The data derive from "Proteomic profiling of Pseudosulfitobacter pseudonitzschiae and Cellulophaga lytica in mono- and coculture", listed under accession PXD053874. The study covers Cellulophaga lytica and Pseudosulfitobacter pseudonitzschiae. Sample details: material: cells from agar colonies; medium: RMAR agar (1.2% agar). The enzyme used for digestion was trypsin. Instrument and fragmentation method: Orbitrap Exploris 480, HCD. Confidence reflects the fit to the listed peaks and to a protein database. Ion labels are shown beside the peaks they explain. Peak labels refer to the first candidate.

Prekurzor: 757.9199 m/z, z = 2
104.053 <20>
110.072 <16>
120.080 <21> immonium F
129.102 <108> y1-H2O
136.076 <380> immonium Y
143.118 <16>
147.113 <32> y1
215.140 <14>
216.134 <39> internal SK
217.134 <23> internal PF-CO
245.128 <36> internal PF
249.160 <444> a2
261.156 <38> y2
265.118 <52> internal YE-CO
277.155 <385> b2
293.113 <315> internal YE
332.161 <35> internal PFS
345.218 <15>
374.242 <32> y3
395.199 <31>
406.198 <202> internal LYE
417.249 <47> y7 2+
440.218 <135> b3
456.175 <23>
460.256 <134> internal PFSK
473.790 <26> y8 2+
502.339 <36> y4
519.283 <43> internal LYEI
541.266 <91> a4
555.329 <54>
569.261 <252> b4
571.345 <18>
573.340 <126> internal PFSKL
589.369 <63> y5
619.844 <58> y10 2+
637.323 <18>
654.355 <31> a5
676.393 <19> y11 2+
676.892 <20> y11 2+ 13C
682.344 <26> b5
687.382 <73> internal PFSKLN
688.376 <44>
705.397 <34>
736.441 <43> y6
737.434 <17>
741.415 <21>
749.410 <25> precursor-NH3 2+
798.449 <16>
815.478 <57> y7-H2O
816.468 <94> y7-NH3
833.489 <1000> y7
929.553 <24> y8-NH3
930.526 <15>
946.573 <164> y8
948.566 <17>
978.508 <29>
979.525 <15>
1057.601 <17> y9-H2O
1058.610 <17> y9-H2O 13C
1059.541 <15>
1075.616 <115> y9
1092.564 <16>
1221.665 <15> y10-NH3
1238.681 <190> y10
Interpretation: YLYEIPFSKLNK - near certain, 99%
Modified residues: none | Molecular formula: C74H111N15O19 | Bonds covered: 11 of 11 | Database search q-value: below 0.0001 | Source protein: Zinc-dependent metalloprotease (Celly_1656, F0RAS4)